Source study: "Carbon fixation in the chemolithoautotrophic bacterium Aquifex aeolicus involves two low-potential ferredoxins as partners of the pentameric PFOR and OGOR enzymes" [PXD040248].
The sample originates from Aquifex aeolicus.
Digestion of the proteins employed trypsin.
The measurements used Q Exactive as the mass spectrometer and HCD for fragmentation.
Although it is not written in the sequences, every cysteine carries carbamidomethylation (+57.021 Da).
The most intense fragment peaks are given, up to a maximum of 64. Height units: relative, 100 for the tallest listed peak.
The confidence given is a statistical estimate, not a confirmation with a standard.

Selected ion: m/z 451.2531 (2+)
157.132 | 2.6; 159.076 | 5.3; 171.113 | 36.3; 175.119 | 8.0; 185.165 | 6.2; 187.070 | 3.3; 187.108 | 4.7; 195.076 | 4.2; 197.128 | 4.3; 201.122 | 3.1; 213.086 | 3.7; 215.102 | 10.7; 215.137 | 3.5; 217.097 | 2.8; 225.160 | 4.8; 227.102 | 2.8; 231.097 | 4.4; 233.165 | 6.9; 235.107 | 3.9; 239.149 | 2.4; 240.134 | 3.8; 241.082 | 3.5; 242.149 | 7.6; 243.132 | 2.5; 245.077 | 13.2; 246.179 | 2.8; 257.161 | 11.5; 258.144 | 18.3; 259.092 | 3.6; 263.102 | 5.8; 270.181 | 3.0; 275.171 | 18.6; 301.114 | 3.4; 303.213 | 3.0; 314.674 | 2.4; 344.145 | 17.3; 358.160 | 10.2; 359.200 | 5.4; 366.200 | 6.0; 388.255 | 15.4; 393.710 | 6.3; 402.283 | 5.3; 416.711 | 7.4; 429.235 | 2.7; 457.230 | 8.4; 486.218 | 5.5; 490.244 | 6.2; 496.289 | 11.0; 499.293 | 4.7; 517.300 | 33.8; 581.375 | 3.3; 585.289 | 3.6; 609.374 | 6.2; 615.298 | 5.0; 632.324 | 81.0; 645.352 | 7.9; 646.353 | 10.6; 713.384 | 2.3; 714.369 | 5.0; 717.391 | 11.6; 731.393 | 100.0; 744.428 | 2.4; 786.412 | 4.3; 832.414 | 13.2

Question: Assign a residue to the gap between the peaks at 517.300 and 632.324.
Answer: The step is 115.024; aspartate (D) has residue mass 115.027 and matches it.

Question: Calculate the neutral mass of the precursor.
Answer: With 1.00728 as the proton mass, (m/z − 1.00728) × 2 = 900.492 Da.

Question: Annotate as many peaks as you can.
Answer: 171.11 b2+ | 187.11 internal VD-CO | 215.10 internal VD | 215.14 internal EL-CO | 242.15 internal LQ | 243.13 internal EL | 245.08 internal DE | 257.16 y2-H2O+ | 258.14 y2-NH3+ | 270.18 b3+ | 275.17 y2+ | 344.15 internal VDE | 358.16 internal DEL | 366.20 y6++ | 388.26 y3+ | 457.23 internal LVDE | 486.22 internal DELQ | 517.30 y4+ | 615.30 y5-NH3+ | 632.32 y5+ | 713.38 y6-H2O+ | 714.37 y6-NH3+ | 731.39 y6+

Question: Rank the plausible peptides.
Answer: GLVDELQK (0.99)